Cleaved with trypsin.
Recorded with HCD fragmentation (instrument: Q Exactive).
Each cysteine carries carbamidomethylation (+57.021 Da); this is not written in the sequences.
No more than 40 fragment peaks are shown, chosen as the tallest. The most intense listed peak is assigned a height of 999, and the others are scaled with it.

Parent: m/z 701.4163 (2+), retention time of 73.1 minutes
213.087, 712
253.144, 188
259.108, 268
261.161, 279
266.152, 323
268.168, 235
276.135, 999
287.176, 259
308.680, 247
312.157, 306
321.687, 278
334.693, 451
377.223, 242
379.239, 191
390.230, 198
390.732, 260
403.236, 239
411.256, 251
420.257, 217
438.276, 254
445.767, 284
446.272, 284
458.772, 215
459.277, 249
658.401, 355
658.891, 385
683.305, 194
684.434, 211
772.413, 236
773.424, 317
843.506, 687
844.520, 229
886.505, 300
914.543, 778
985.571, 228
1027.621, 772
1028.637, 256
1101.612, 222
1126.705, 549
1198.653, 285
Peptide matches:
  FQVLAGGTVLQLR - 90%
Modifications: none
Theoretical neutral mass: 1400.8140 Da
Precursor error: +2.9 ppm
Matched intensity: 30%
Bonds covered: 4 of 12
Observed mass: 1400.818 Da
Peptide ends: one end was not made by the enzyme
Fragment assignments:
- 259.108: b2-NH3
- 276.135: b2
- 843.506: y8
- 914.543: y9
- 1027.621: y10
- 1126.705: y11